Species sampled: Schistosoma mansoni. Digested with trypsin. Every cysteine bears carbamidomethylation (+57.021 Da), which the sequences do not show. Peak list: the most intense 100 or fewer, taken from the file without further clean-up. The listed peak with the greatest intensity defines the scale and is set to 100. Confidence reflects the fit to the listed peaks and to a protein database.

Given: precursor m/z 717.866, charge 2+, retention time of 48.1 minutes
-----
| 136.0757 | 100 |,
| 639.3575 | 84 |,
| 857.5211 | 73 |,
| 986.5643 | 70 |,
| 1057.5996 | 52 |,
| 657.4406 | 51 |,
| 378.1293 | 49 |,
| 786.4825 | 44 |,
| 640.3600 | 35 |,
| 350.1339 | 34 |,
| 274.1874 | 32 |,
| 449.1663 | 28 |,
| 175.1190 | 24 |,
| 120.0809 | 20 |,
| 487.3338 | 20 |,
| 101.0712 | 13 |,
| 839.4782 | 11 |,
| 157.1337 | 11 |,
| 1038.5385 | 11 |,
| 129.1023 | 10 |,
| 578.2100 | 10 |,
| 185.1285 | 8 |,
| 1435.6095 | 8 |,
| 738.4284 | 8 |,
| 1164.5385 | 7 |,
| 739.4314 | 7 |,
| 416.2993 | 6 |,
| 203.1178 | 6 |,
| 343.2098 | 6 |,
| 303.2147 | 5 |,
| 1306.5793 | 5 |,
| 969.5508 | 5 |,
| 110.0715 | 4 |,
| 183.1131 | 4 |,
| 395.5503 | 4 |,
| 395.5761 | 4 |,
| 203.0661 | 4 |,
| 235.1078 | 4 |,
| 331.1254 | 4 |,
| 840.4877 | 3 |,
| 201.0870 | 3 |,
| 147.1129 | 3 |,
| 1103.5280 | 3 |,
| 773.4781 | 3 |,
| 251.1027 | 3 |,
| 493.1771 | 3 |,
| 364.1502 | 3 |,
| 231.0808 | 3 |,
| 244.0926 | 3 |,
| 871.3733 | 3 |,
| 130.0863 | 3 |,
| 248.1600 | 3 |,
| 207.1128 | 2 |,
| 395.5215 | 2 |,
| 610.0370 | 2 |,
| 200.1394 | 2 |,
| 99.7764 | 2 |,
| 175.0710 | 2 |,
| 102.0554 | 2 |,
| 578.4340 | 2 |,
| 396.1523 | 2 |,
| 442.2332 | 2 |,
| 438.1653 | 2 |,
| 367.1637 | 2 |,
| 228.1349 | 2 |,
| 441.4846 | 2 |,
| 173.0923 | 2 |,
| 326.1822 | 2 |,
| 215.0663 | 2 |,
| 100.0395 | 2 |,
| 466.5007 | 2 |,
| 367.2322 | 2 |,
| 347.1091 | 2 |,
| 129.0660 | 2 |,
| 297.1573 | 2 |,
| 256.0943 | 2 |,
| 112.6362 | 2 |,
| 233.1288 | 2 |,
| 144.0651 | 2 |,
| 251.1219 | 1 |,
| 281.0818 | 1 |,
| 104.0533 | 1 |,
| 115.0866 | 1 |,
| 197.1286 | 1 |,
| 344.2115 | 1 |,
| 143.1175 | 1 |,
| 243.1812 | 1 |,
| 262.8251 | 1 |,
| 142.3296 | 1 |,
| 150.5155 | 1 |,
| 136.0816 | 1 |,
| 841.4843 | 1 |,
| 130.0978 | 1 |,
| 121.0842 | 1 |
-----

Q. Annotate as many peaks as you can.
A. {"175.1190": "y(1)", "303.2147": "y(2)", "416.2993": "y(3)", "487.3338": "y(4)", "657.4406": "y(6)", "786.4825": "y(7)", "857.5211": "y(8)", "986.5643": "y(9)", "1057.5996": "y(10)", "100.0395": "b(1)", "215.0663": "b(2)", "378.1293": "b(3)", "449.1663": "b(4)", "578.2100": "b(5)", "350.1339": "a(3)", "173.0923": "int AE-CO", "201.0870": "int AE", "207.1128": "int YA-CO", "235.1078": "int YA", "364.1502": "int YAE", "102.0554": "Imm-E", "136.0757": "Imm-Y"}

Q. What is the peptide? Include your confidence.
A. (ac)-GDYAEAEGIALKR, probability 0.99
Further peaks fit a co-eluting peptide: ALFDM(ox)TVPQAPAR (2+), giving b(2) 185.1285, y(3) 343.2098, y(6) 639.3575, y(7) 738.4284, y(8) 839.4782